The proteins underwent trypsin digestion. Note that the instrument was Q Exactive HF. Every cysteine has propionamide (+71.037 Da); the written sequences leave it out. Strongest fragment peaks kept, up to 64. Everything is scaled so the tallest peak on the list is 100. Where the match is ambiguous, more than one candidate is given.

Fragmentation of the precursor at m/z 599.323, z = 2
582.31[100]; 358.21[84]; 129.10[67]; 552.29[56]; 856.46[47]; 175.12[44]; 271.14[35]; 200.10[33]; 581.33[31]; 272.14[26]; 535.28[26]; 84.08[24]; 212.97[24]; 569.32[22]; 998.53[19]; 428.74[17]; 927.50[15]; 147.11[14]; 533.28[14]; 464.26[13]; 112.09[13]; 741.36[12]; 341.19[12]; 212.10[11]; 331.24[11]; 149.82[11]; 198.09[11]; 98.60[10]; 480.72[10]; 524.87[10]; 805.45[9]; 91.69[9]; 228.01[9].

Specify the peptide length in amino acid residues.
11 residues in total.

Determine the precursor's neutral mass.
1196.631 Da, the result of (m/z minus 1.00728) times 2.

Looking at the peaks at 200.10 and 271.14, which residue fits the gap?
A residue mass of 71.04, that of alanine (A), matches the observed gap of 71.04.

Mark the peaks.
175.12 y1; 856.46 y7; 428.74 y7^2; 927.50 y8; 464.26 y8^2; 998.53 y9; 200.10 b2; 271.14 b3; 341.19 b7^2; 84.08 immonium K-NH3; 112.09 immonium R-NH3

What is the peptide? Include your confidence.
1. AQAAPNKDVQR - very strong

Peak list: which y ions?
y1, y7, y8 and y9.

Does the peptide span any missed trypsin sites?
The sequence shows 1: after K7.

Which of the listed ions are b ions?
b2, b3 and b7.